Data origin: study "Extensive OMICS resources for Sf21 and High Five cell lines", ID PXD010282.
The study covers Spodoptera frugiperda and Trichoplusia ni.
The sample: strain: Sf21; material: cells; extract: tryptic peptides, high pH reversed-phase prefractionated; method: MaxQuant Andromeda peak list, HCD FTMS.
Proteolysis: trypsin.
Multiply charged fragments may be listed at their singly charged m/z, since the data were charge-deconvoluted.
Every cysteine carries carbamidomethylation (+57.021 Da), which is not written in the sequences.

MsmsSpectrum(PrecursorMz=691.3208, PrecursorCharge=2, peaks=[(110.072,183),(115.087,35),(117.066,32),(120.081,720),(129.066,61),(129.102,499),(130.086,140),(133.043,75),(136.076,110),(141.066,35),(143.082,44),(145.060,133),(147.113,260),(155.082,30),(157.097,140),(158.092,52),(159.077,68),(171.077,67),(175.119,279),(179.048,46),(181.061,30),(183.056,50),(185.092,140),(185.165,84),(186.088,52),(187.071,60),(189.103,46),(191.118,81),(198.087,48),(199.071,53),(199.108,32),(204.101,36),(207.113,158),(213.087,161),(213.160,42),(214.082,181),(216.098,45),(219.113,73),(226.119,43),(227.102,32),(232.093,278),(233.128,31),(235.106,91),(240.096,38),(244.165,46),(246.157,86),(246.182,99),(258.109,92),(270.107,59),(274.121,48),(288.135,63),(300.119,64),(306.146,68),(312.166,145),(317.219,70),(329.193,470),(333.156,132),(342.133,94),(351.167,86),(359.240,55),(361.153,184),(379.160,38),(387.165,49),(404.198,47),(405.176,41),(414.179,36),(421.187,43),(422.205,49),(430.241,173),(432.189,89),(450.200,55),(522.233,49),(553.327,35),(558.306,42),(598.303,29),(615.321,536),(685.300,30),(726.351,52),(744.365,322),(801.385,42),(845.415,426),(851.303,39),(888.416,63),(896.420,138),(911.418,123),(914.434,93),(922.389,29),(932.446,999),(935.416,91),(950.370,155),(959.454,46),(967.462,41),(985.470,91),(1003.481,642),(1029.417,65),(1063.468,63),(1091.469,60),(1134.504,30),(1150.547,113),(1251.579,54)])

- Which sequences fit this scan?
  {"SGSFASTEGQTPGR": 0.99}

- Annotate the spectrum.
  117.07: a2+, 120.08: imm F, 141.07: int(AS-H2O), 145.06: b2+, 155.08: int(PG), 158.09: y1-NH3+, 159.08: int(AS), 175.12: y1+, 186.09: int(GQ), 187.07: int(EG), 191.12: int(FA-CO), 199.11: int(TP), 204.10: a3+, 207.11: int(SF-CO), 214.08: b3-H2O+, 219.11: int(FA), 232.09: b3+, 235.11: int(SF), 288.14: int(SFA-H2O), 306.15: int(SFA), 312.17: y3-NH3+, 329.19: y3+, 351.17: a4+, 361.15: b4-H2O+, 379.16: b4+, 422.21: a5+, 430.24: y4+, 432.19: b5-H2O+, 450.20: b5+, 558.31: y5+, 615.32: y6+, 726.35: y7-H2O+, 744.37: y7+, 845.42: y8+, 914.43: y9-H2O+, 932.45: y9+, 985.47: y10-H2O+, 1003.48: y10+, 1150.55: y11+

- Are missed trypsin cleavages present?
  Count: 0.

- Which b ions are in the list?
  b2, b3, b4 and b5.